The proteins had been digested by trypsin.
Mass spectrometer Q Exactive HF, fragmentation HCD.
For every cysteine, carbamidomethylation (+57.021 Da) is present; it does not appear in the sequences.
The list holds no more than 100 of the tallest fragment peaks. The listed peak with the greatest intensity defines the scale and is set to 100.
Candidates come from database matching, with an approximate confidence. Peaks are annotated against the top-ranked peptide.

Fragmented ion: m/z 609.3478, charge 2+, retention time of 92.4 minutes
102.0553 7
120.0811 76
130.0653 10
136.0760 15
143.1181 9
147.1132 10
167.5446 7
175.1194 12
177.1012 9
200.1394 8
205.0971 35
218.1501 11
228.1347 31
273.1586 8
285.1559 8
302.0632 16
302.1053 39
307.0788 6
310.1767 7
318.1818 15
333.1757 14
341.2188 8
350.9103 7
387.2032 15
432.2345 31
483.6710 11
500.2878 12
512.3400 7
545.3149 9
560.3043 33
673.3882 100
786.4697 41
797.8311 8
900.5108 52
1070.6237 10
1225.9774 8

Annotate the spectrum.
147.11 = y1; 218.15 = y2; 333.18 = y3; 560.30 = y5; 673.39 = y6; 786.47 = y7; 900.51 = y8; 1070.62 = y10; 205.10 = b2; 318.18 = b3; 545.31 = b5; 200.14 = y2-H2O; 177.10 = a2; 228.13 = int. LN; 285.16 = int. GLN; 341.22 = int. LNI; 120.08 = imm(F)

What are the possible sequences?
FGLNIIQVDAK (99%)

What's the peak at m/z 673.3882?
That peak, m/z 673.3882, is y6: the last 6 residues (IQVDAK), charge 1+.

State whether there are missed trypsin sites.
No site was missed.